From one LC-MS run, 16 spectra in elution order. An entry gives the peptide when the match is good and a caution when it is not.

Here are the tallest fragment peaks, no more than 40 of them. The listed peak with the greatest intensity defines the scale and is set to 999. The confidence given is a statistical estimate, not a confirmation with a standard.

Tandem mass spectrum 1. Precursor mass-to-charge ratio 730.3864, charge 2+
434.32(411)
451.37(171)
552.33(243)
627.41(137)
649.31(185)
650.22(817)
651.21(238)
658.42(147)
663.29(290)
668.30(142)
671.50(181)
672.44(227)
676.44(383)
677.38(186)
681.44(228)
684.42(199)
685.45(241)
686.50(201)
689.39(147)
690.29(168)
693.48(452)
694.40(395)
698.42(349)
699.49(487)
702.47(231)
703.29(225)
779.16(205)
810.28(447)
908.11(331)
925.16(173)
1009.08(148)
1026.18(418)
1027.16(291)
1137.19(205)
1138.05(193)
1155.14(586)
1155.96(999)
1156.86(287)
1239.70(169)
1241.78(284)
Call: (itraq8)-ETDEETK(itraq8) (prob. 99%)
Fragment ions:
* 451.37 = y_1
* 552.33 = y_2
* 681.44 = y_3
* 810.28 = y_4
* 925.16 = y_5
* 1026.18 = y_6
* 434.32 = b_1
* 650.22 = b_3
* 779.16 = b_4
* 908.11 = b_5
* 663.29 = y_3-H2O
* 651.21 = b_3 iso1
* 1027.16 = y_6 iso1

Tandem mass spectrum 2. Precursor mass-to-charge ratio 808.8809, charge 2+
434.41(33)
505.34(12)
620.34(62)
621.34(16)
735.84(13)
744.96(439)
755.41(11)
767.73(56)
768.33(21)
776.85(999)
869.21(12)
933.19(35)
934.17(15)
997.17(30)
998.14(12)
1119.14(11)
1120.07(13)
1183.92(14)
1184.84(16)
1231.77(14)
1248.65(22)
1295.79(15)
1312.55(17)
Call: (itraq8)-EADSM(ox)AAVAEM(ox)R (prob. 90%)
Fragment ions:
* 434.41 = b_1
* 620.34 = b_3

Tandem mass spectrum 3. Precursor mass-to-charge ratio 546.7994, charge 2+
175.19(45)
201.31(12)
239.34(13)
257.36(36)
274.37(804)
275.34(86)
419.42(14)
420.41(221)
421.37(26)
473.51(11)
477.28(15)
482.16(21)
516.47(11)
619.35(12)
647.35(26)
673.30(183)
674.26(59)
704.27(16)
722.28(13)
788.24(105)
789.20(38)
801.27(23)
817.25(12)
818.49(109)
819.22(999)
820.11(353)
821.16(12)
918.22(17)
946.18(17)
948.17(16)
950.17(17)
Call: (itraq8)-DGGLGDVR (prob. 99%)
Fragment ions:
* 175.19 = y_1
* 274.37 = y_2
* 673.30 = y_7
* 420.41 = b_1
* 647.35 = b_4
* 819.22 = b_6
* 257.36 = y_2-NH3
* 801.27 = b_6-H2O
* 421.37 = b_1 iso1
* 674.26 = y_7 iso1
* 820.11 = b_6 iso1

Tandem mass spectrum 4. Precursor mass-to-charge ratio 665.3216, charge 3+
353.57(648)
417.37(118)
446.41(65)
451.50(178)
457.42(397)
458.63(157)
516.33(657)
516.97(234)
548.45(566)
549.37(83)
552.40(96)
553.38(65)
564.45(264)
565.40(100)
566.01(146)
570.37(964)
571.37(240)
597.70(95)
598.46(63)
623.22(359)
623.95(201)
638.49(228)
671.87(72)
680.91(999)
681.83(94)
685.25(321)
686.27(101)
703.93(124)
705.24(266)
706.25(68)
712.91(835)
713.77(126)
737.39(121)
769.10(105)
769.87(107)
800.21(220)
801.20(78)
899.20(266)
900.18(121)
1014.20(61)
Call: (itraq8)-REDQM(ox)DVDDLPGQR (prob. 99%)
Fragment ions:
* 457.42 = y_4
* 570.37 = y_5
* 685.25 = y_6
* 800.21 = y_7
* 899.20 = y_8
* 1014.20 = y_9
* 705.24 = b_3
* 353.57 = b_3²⁺
* 417.37 = b_4²⁺
* 548.45 = b_6²⁺
* 597.70 = b_7²⁺
* 712.91 = b_9²⁺
* 769.10 = b_10²⁺
* 703.93 = b_9-H2O²⁺
* 571.37 = y_5 iso1
* 686.27 = y_6 iso1
* 706.25 = b_3 iso1
* 801.20 = y_7 iso1
* 900.18 = y_8 iso1

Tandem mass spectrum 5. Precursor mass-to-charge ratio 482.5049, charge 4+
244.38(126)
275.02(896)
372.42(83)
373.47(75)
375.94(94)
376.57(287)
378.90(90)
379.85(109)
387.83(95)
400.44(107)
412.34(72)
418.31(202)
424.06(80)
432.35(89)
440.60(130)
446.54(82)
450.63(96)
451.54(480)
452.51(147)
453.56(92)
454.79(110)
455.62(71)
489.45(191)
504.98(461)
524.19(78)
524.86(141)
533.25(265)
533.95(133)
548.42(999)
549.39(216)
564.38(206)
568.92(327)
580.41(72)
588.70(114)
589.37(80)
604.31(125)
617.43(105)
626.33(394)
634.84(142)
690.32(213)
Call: (itraq8)-ALDM(ox)QEGADQPK(itraq8) (prob. 99%)
Fragment ions:
* 451.54 = y_1
* 548.42 = y_2
* 275.02 = y_2²⁺
* 489.45 = b_2
* 604.31 = b_3
* 504.98 = b_6²⁺
* 568.92 = b_8²⁺
* 626.33 = b_9²⁺
* 690.32 = b_10²⁺
* 452.51 = y_1 iso1
* 549.39 = y_2 iso1

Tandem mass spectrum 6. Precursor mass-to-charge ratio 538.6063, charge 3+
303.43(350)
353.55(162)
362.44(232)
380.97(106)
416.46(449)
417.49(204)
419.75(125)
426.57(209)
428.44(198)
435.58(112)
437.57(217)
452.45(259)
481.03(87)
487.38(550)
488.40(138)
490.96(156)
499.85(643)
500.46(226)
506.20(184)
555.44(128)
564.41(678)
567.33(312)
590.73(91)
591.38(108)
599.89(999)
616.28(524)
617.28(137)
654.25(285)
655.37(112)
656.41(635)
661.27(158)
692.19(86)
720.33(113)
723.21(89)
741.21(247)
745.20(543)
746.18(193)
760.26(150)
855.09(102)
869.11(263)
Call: (itraq8)-FDSSQEEALQR (prob. 99%)
Fragment ions:
* 303.43 = y_2
* 416.46 = y_3
* 487.38 = y_4
* 616.28 = y_5
* 745.20 = y_6
* 437.57 = y_7²⁺
* 481.03 = y_8²⁺
* 452.45 = b_1
* 567.33 = b_2
* 654.25 = b_3
* 741.21 = b_4
* 435.58 = b_5²⁺
* 499.85 = b_6²⁺
* 564.41 = b_7²⁺
* 599.89 = b_8²⁺
* 656.41 = b_9²⁺
* 720.33 = b_10²⁺
* 490.96 = b_6-H2O²⁺
* 555.44 = b_7-H2O²⁺
* 488.40 = y_4 iso1
* 617.28 = y_5 iso1
* 655.37 = b_3 iso1
* 746.18 = y_6 iso1

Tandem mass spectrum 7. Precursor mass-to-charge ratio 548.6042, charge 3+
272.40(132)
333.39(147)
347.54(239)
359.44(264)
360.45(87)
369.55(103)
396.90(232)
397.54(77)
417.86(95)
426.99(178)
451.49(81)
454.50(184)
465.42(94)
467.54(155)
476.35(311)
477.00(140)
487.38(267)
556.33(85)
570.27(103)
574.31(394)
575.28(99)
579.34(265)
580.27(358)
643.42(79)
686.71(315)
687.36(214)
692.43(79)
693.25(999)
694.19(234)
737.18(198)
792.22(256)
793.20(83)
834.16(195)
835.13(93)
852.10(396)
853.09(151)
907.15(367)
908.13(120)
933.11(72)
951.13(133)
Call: (itraq8)-C(cam)DIVDYSQSPR (prob. 99%)
Fragment ions:
* 487.38 = y_4
* 574.31 = y_5
* 737.18 = y_6
* 369.55 = y_6²⁺
* 852.10 = y_7
* 426.99 = y_7²⁺
* 476.35 = y_8²⁺
* 580.27 = b_2
* 693.25 = b_3
* 792.22 = b_4
* 907.15 = b_5
* 454.50 = b_5²⁺
* 579.34 = b_7²⁺
* 643.42 = b_8²⁺
* 686.71 = b_9²⁺
* 570.27 = b_7-H2O²⁺
* 575.28 = y_5 iso1
* 694.19 = b_3 iso1
* 793.20 = b_4 iso1
* 853.09 = y_7 iso1
* 908.13 = b_5 iso1

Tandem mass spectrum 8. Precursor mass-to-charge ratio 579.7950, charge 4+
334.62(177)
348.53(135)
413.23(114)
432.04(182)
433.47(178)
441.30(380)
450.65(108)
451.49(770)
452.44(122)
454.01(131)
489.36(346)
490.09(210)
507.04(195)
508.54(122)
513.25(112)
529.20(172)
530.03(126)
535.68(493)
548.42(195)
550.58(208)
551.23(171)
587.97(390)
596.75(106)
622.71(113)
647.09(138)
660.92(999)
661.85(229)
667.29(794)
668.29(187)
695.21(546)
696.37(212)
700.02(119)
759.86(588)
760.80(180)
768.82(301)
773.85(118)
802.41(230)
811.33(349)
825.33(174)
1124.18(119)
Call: (itraq8)-QDM(ox)PNAM(ox)PVSELTDK(itraq8) (prob. 90%)
Fragment ions:
* 451.49 = y_1
* 334.62 = y_3²⁺
* 596.75 = y_8²⁺
* 811.33 = y_12²⁺
* 433.47 = b_1
* 454.01 = b_5²⁺
* 489.36 = b_6²⁺
* 660.92 = b_9²⁺
* 768.82 = b_11²⁺
* 759.86 = b_11-H2O²⁺
* 548.42 = b_2 or y_7²⁺
* 667.29 = a_3 or y_3
* 695.21 = b_3 or b_10-H2O²⁺
* 452.44 = y_1 iso1

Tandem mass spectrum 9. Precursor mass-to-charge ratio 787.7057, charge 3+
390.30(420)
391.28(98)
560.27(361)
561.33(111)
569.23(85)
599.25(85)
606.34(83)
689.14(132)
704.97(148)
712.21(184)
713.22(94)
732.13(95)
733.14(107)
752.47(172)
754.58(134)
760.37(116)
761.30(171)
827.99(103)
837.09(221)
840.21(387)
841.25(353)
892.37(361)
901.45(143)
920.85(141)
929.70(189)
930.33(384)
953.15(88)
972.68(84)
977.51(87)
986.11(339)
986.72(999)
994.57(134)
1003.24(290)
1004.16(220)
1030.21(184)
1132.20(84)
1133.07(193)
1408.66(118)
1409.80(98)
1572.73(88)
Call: (ac)-AEISRIQYEM(ox)EYTEGISQR (prob. 99%)
Fragment ions:
* 390.30 = y_3
* 560.27 = y_5
* 689.14 = y_6
* 953.15 = y_8
* 761.30 = y_12²⁺
* 599.25 = b_5
* 712.21 = b_6
* 840.21 = b_7
* 1132.20 = b_9
* 1408.66 = b_11
* 704.97 = b_11²⁺
* 837.09 = b_13²⁺
* 901.45 = b_14²⁺
* 930.33 = b_15²⁺
* 986.72 = b_16²⁺
* 1030.21 = b_17²⁺
* 606.34 = y_10-H2O²⁺
* 827.99 = b_13-H2O²⁺
* 892.37 = b_14-H2O²⁺
* 920.85 = b_15-H2O²⁺
* 977.51 = b_16-H2O²⁺
* 1003.24 = b_8 or y_16²⁺
* 391.28 = y_3 iso1
* 561.33 = y_5 iso1
* 713.22 = b_6 iso1
* 1409.80 = b_11 iso1

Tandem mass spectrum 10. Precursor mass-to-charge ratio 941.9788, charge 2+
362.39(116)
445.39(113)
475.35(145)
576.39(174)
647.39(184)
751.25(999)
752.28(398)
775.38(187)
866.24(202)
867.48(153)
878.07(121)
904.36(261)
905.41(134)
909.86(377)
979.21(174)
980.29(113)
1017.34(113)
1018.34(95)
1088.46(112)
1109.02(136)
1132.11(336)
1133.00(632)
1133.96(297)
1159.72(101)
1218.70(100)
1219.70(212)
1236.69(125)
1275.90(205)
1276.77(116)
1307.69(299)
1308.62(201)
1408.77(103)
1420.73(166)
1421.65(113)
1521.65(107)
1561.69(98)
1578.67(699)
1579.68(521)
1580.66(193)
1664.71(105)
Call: (itraq8)-GTLAQELDFENEGR (prob. 99%)
Fragment ions:
* 475.35 = y_4
* 751.25 = y_6
* 866.24 = y_7
* 979.21 = y_8
* 1236.69 = y_10
* 1307.69 = y_11
* 1420.73 = y_12
* 1521.65 = y_13
* 362.39 = b_1
* 576.39 = b_3
* 647.39 = b_4
* 775.38 = b_5
* 904.36 = b_6
* 1408.77 = b_10
* 445.39 = b_2-H2O
* 752.28 = y_6 iso1
* 905.41 = b_6 iso1
* 980.29 = y_8 iso1
* 1308.62 = y_11 iso1
* 1421.65 = y_12 iso1

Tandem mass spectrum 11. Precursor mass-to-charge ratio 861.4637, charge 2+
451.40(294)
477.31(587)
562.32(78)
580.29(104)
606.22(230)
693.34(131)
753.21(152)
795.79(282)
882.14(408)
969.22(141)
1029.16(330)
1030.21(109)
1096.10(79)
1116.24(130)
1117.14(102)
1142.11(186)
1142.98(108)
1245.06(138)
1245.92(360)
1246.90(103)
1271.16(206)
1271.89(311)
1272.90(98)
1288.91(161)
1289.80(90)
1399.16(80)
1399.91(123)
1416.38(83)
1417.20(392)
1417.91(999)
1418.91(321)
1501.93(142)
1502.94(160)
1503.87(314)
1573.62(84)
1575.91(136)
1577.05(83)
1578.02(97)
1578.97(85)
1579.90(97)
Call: (itraq8)-GDEFEFLEK(itraq8) (prob. 99%)
Fragment ions:
* 451.40 = y_1
* 580.29 = y_2
* 693.34 = y_3
* 969.22 = y_5
* 1116.24 = y_6
* 1245.92 = y_7
* 477.31 = b_2
* 606.22 = b_3
* 753.21 = b_4
* 882.14 = b_5
* 1029.16 = b_6
* 562.32 = y_2-H2O
* 1030.21 = b_6 iso1
* 1117.14 = y_6 iso1
* 1246.90 = y_7 iso1

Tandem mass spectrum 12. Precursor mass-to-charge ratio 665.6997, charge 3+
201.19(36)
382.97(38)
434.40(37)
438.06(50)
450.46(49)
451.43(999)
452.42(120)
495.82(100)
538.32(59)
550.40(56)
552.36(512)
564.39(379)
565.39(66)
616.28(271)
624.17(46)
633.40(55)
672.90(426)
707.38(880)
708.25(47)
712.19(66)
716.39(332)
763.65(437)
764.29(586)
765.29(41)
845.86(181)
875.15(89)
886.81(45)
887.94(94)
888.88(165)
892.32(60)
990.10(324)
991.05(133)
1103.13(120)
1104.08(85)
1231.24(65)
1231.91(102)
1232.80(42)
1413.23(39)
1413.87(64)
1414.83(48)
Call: (itraq8)-EDYYDIQLSIK(itraq8) (prob. 99%)
Fragment ions:
* 451.43 = y_1
* 564.39 = y_2
* 764.29 = y_4
* 892.32 = y_5
* 712.19 = b_3
* 875.15 = b_4
* 990.10 = b_5
* 495.82 = b_5²⁺
* 1103.13 = b_6
* 552.36 = b_6²⁺
* 1231.24 = b_7
* 616.28 = b_7²⁺
* 672.90 = b_8²⁺
* 716.39 = b_9²⁺
* 707.38 = b_9-H2O²⁺
* 763.65 = b_10-H2O²⁺
* 452.42 = y_1 iso1
* 565.39 = y_2 iso1
* 765.29 = y_4 iso1
* 991.05 = b_5 iso1
* 1104.08 = b_6 iso1

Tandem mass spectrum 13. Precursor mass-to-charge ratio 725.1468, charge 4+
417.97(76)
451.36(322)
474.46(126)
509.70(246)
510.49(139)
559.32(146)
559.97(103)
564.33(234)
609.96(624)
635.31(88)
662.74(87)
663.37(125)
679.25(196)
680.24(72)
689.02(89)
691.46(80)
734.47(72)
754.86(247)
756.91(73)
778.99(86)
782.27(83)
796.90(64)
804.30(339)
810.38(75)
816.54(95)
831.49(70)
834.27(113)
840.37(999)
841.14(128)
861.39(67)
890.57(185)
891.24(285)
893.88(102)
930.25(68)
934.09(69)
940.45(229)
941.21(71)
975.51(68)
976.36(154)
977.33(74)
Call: (itraq8)-ESSLILAVTPANM(ox)DLANSDALK(itraq8) (prob. 90%)
Fragment ions:
* 451.36 = y_1
* 564.33 = y_2
* 635.31 = y_3
* 840.37 = y_13²⁺
* 891.24 = y_14²⁺
* 940.45 = y_15²⁺
* 976.36 = y_16²⁺
* 834.27 = b_5
* 609.96 = b_9²⁺
* 831.49 = y_13-H2O²⁺

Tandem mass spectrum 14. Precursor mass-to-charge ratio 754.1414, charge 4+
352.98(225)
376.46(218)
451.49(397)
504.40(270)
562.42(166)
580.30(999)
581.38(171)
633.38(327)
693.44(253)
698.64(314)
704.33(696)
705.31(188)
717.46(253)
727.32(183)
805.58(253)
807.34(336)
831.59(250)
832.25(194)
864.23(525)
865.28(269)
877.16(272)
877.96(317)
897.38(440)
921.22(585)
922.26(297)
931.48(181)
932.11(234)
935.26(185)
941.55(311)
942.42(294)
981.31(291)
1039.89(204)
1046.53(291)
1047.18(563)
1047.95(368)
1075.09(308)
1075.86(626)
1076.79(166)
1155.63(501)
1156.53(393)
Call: (itraq8)-AQEAC(cam)GPLEM(ox)DSALSVVQNLEK(itraq8) (prob. 99%)
Fragment ions:
* 451.49 = y_1
* 580.30 = y_2
* 693.44 = y_3
* 807.34 = y_4
* 935.26 = y_5
* 877.96 = y_13²⁺
* 1047.18 = y_16²⁺
* 1075.86 = y_17²⁺
* 1155.63 = y_18²⁺
* 504.40 = b_2
* 633.38 = b_3
* 704.33 = b_4
* 864.23 = b_5
* 921.22 = b_6
* 805.58 = b_12²⁺
* 897.38 = b_14²⁺
* 1039.89 = b_17²⁺
* 562.42 = y_2-H2O
* 932.11 = b_15-H2O²⁺
* 581.38 = y_2 iso1
* 705.31 = b_4 iso1
* 865.28 = b_5 iso1
* 922.26 = b_6 iso1

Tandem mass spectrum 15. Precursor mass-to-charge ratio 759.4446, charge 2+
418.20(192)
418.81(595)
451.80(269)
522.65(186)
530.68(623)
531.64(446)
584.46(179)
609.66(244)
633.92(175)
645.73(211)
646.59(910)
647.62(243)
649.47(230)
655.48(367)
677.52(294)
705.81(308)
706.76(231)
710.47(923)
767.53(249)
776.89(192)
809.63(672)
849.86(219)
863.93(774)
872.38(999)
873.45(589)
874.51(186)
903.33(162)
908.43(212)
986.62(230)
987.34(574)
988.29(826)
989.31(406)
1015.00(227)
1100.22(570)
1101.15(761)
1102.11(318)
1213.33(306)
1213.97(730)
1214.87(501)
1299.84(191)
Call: (itraq8)-LIDVQDELIR (prob. 95%)
Fragment ions:
* 872.38 = y_7
* 987.34 = y_8
* 1100.22 = y_9
* 418.20 = b_1
* 988.29 = b_6
* 989.31 = b_6 iso1

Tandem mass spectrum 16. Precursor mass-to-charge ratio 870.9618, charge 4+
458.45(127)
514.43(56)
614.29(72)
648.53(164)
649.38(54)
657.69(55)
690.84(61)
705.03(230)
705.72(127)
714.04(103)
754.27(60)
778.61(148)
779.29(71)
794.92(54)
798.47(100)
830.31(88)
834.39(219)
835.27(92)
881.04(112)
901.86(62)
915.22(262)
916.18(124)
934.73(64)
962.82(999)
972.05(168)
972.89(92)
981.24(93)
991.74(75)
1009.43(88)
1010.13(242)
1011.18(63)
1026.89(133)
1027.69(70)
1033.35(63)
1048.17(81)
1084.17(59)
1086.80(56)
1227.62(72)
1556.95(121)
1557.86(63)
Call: (itraq8)-AFLEYVAESLEPPSPFELLEPPATGGFLR (prob. 60%)
Fragment ions:
* 458.45 = y_9²⁺
* 962.82 = y_18²⁺
* 1084.17 = y_20²⁺
* 614.29 = b_8²⁺
* 1556.95 = b_11
* 1009.43 = b_6-H2O
* 1557.86 = b_11 iso1

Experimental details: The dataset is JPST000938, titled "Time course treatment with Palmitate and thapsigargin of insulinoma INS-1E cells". Sample origin: Rattus rattus. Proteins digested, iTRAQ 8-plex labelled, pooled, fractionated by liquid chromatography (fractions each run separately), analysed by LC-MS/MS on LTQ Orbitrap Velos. Sample conditions: material: INS-1E insulinoma cells; strain: INS-1E. Digestion: trypsin. Fragment spectra were generated by CID and measured on LTQ Orbitrap Velos. Fragments were measured at unit resolution, so match them within 0.5 m/z.